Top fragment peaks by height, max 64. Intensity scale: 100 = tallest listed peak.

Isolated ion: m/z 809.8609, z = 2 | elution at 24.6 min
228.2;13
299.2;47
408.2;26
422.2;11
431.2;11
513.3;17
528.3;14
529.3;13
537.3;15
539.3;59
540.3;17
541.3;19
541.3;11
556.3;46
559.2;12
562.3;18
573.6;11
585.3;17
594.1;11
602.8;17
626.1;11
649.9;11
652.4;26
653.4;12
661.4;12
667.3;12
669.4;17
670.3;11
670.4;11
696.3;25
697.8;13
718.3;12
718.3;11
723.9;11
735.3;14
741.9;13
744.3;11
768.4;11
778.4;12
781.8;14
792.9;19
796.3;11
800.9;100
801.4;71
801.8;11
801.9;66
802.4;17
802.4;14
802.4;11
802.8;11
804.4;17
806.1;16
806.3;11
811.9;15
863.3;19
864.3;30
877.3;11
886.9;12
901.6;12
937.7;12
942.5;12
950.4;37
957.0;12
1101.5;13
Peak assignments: 431.2 [y3]; 562.3 [y4]; 806.3 [y6]; 863.3 [y7]; 950.4 [y8]; 696.3 [y12²⁺]; 228.2 [b2]; 299.2 [b3]; 556.3 [b5]; 669.4 [b6]; 942.5 [b9]; 539.3 [b5-NH3]; 652.4 [b6-NH3]; 528.3 [a5]; 800.9 [p-H2O²⁺]; 540.3 [b5-NH3 13C]; 653.4 [b6-NH3 13C]
Top candidate: QVAQELSGEDMHQF, 99%
Mods: none | Chemical formula: C68H103N19O25S | Matched intensity: 39% | Backbone bonds with an ion: 9 of 13 | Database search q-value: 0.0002 | From protein: Translin-associated protein X (TSNAX, Q99598) | Taxon: Homo sapiens | Precursor neutral mass: 1617.707 Da | Order not shown by the fragments: Q1-V2, Q4-E5, H12-F14

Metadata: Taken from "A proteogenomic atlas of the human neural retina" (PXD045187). Organism of origin: Homo sapiens. Retina homogenised, reduced/alkylated, in-solution digestion with trypsin, chymotrypsin or LysC+AspN; Evosep One C18 (30 samples/day), timsTOF Pro 2, positive mode dda-PASEF. Sample details: material: neural retina; clinical group: healthy (no visual impairment). Protease for the digest: chymotrypsin. Analysis was carried out on timsTOF Pro 2. Low-resolution MS/MS; allow 0.5 m/z on fragment masses.